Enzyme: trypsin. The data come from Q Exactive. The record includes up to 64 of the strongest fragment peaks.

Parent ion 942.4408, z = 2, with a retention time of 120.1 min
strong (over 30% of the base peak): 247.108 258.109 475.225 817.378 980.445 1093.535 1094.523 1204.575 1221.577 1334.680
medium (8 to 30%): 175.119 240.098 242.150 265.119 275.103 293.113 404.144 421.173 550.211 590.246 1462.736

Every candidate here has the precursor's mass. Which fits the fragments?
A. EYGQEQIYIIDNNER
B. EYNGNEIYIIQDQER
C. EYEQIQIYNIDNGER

Select C (EYEQIQIYNIDNGER). A count of matched b and y ions gives 2 for A, 2 for B and 11 for C.

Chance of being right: 0.99
Annotated peaks:
- y1 +R, 175.119
- y4 +NGE, 475.225
- y5 +D, 590.246
- y7 +NI, 817.378
- y8 +Y, 980.445
- y9 +I, 1093.535
- y10 +Q, 1221.577
- y11 +I, 1334.680
- y12 +Q, 1462.736
- b2 +EY, 293.113
- b4 +EQ, 550.211
- y10-NH3, 1204.575
- b2-H2O, 275.103
- b3-H2O, 404.144
- a2, 265.119
- int EQ-H2O, 240.098
- int QI, 242.150
- int EQ, 258.109
- int YEQ, 421.173